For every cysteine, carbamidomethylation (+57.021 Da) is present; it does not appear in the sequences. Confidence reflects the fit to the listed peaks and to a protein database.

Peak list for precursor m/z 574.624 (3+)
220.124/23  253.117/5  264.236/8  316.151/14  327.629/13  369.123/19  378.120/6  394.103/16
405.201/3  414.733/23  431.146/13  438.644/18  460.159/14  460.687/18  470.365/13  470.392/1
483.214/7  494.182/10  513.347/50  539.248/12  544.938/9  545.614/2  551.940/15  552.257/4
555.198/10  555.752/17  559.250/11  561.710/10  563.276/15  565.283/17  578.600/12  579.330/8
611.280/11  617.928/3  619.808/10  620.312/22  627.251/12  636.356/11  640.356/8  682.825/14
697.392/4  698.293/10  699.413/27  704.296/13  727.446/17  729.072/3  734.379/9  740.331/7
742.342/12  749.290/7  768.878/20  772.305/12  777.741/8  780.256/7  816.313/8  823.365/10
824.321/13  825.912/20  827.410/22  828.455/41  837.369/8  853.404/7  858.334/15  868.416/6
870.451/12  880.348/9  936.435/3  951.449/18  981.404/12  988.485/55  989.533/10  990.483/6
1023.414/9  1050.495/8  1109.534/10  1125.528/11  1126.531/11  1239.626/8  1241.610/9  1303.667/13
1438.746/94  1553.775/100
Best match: APDTVIHCEGEPIKR
P(correct): 99%
Species: Mus musculus
Neutral mass: 1720.850 Da
Assignments: 1553.775 [y13], 1438.746 [y12], 988.485 [y8], 513.347 [y4], 828.455 [y7], 699.413 [y6], 414.733 [y7^2], 825.912 [y14^2], 768.878 [y13-NH3^2], 563.276 [y9^2], 316.151 [internal DTV], 1126.531 [y9 13C], 1125.528 [y9], 619.808 [y10^2], 734.379 [b7]

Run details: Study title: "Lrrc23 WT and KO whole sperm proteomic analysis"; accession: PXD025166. Taxon: Mus musculus. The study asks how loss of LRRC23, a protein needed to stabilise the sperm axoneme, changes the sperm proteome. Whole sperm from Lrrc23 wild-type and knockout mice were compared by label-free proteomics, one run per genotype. Conditions of this sample: material: sperm; genotype: Lrrc23 knockout; extract: urea lysate, trypsin digest. Enzymatic digestion was performed using trypsin. These spectra were measured on timsTOF Pro.